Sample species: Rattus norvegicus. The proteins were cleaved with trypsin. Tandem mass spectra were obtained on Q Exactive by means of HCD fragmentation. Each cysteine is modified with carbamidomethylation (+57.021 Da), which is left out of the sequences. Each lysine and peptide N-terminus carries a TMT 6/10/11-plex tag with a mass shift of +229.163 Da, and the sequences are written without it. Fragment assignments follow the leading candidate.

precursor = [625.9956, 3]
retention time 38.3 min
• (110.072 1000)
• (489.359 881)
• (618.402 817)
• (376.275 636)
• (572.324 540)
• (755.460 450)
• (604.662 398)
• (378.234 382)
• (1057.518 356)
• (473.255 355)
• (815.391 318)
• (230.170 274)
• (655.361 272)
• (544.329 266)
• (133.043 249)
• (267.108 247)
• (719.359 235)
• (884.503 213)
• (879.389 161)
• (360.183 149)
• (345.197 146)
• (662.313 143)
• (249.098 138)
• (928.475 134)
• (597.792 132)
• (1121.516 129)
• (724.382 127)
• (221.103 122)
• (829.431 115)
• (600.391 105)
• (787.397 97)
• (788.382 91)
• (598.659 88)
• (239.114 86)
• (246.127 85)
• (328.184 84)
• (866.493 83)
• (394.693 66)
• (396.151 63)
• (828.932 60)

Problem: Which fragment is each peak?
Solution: 376.275 y(1) | 489.359 y(2) | 618.402 y(3) | 755.460 y(4) | 378.234 y(4)²⁺ | 884.503 y(5) | 345.197 b(1) | 473.255 b(2) | 572.324 b(3) | 719.359 b(4) | 879.389 b(5) | 1121.516 b(7) | 600.391 y(3)-H2O | 866.493 y(5)-H2O | 655.361 b(4)-CH4SO | 815.391 b(5)-CH4SO | 928.475 b(6)-CH4SO | 1057.518 b(7)-CH4SO | 544.329 a(3) | 604.662 precursor-CH4SO³⁺ | 239.114 int(EH-CO) | 249.098 int(EH-H2O) | 267.108 int(EH) | 396.151 int(EHE) | 110.072 imm(H) | 133.043 imm(C(cam)) | 230.170 cleaved tag

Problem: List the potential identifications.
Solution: DQVM[Oxidation]CIEHEIK
P(correct): 99%

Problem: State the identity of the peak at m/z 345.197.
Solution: The identity of the m/z 345.197 peak is b(1): the first residue (D), charge 1+.